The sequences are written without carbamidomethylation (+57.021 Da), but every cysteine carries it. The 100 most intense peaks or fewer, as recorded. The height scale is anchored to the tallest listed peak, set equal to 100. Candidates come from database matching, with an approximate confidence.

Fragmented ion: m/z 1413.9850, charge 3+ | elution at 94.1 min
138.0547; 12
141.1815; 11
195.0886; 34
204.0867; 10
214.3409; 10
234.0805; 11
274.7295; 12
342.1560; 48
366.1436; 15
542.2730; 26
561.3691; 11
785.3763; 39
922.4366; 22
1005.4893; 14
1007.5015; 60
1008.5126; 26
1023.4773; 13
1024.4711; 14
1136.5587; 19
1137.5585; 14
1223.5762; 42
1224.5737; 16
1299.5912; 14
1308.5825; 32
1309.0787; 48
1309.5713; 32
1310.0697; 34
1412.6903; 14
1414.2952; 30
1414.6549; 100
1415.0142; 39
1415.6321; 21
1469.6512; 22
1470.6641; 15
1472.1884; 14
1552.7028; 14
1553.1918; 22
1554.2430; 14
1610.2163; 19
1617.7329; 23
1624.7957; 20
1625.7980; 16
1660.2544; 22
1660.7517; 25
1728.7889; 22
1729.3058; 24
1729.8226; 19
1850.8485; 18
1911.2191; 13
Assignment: GHFLSGWHTIYLPDCRP[+15.9949]LTVLCDM[+15.9949]DTDGGGWTVFQR
Confidence: unlikely, 35%
Close rivals: none in contention
Precursor neutral mass: 4238.933 Da
Matched peaks: 1007.50 y9, 342.16 b3, 1309.08 y22^2+i, 1223.58 y11, 785.38 b7, 195.09 b2, 1310.07 y22^2+3i, 1309.57 y22^2+2i, 1308.58 y22^2, 542.27 b5, 1008.51 y9+i, 1553.19 y26^2+i, 922.44 b8, 1624.80 b14, 1136.56 b10, 1625.80 b14+i, 1224.57 y11+i, 1005.49 b9-H2O, 1137.56 b10+i, 1299.59 y22-H2O^2, 1552.70 y26^2, 1023.48 b9

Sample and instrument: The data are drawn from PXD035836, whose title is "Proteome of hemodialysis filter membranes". The sample was sourced from Homo sapiens. Dialyzers rinsed with saline, adsorbed proteins eluted with chaotropic buffer; SP3 digestion with trypsin/LysC, peptide desalting; nanoLC C18 reversed phase, label-free DDA on Orbitrap Fusion Lumos or Orbitrap Exploris 480 with FAIMS (-40/-60 V), technical duplicates. Recorded for this sample: material: hemodialysis membrane eluate; clinical group: end stage renal disease; treatment: hemodialysis; extract: chaotropic buffer elution; time: day 9; method: Orbitrap Exploris 480 with FAIMS. enzyme=trypsin. For these spectra the fragmentation method was HCD.